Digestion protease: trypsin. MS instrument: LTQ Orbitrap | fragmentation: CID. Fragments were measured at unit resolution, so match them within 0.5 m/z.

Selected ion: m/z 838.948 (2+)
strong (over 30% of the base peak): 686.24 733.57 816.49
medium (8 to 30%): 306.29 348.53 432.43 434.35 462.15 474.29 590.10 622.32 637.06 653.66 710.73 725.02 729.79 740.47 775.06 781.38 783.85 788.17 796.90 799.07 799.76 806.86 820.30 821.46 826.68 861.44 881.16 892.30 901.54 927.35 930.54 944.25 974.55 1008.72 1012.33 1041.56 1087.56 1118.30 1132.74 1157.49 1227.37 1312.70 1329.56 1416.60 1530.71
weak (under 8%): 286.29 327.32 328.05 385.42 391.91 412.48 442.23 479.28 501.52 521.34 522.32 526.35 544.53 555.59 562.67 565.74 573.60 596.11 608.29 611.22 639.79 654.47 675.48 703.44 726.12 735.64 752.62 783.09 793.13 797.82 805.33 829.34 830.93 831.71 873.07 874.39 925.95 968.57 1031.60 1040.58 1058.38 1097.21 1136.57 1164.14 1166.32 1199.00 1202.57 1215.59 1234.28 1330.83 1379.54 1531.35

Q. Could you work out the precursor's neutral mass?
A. It comes to 1675.881 Da, via (m/z − 1.00728) × 2.

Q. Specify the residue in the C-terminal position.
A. Lysine (K).

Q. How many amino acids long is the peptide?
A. It contains 15 residues.

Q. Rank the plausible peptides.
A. M[+15.9949]ISNQILQSTIDGLK
Match confidence: almost certain

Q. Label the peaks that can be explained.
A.
432.43: y4
462.15: b4
590.10: b5
608.29: y11(2+)
686.24: b6-NH3
703.44: b6
733.57: y7
816.49: b7
861.44: y8
927.35: b8-NH3
974.55: y9
1031.60: b9
1087.56: y10
1132.74: b10
1215.59: y11
1312.70: y12-NH3
1329.56: y12
1416.60: y13
1530.71: b14